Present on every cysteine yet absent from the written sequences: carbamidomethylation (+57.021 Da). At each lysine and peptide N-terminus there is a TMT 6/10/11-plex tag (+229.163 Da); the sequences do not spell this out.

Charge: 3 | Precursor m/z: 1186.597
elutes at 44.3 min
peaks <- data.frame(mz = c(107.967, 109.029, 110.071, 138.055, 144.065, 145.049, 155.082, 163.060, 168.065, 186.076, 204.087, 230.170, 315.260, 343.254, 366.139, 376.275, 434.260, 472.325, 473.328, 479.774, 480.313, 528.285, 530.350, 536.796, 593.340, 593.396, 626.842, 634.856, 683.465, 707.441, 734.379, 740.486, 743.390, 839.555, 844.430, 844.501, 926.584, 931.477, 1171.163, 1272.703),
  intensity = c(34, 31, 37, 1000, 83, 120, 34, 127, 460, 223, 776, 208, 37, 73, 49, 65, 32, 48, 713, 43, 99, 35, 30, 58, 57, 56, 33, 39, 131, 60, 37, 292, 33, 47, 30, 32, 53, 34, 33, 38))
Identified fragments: y1 at 376.275, y2 at 473.328, y4 at 683.465, y5 at 740.486, y6 at 839.555, y7 at 926.584, b1 at 343.254, b2 at 480.313, b3 at 593.396, b4 at 707.441, b5 at 844.501, b6^2 at 479.774, b7^2 at 536.796, b8^2 at 593.340, b7-NH3^2 at 528.285, b9-H2O^2 at 634.856, b11-NH3^2 at 743.390, a1 at 315.260, oxonium HexNAc fragment at 138.055, oxonium HexNAc fragment at 144.065, oxonium HexNAc-2H2O at 168.065, oxonium HexNAc-H2O at 186.076, oxonium HexNAc at 204.087, oxonium HexHexNAc at 366.139, Y0^2 at 1171.163, Y1^2 at 1272.703, int GP at 155.082, immonium H at 110.071, cleaved tag at 230.170
Call: LHINHNN(HexNAc2Hex5)LTESVGPLPK (high)
PTMs: an N-glycan of composition HexNAc2Hex5 on N7
Explained intensity: 90%
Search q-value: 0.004
Source protein: Lumican (LUM, P51884)
Position in protein: 121-137
Protein's organism: Homo sapiens
Measured neutral mass: 3556.769 Da

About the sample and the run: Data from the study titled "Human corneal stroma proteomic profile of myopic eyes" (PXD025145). organism=Homo sapiens. Sample conditions: run type: fraction series; material: corneal stroma tissue (surgical lenticule); clinical group: myopia; tmt channels: low myopia (3 pools) and high myopia (3 pools); fraction: fraction 11. Proteins were subjected to digestion with trypsin. The spectra come from Q Exactive, and fragmentation was by HCD.